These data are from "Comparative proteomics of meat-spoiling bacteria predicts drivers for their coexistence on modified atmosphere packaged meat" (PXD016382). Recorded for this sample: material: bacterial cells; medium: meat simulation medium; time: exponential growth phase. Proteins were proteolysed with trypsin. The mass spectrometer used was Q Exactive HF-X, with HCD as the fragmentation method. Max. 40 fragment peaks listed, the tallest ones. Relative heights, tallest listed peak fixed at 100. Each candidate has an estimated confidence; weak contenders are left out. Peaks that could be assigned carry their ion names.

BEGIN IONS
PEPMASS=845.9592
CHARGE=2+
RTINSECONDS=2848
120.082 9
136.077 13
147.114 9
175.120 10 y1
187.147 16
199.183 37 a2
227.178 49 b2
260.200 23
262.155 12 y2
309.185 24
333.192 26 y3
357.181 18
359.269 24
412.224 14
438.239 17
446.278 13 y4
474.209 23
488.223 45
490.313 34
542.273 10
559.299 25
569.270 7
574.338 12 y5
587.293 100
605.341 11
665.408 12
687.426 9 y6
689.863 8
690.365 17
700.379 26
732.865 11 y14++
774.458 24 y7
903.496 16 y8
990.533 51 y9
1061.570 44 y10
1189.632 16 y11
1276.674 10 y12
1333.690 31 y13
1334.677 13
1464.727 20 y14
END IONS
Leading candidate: ILMGSQASESLQIASR
Probability correct: 90%
Modified residues: none
Calculated mass: 1689.8720 Da
Precursor error: +18.8 ppm
From protein: CCA-adding enzyme (cca, A0ABM9V190)
Protein positions: 207-222
Organism: Leuconostoc gasicomitatum
Precursor neutral mass: 1689.904 Da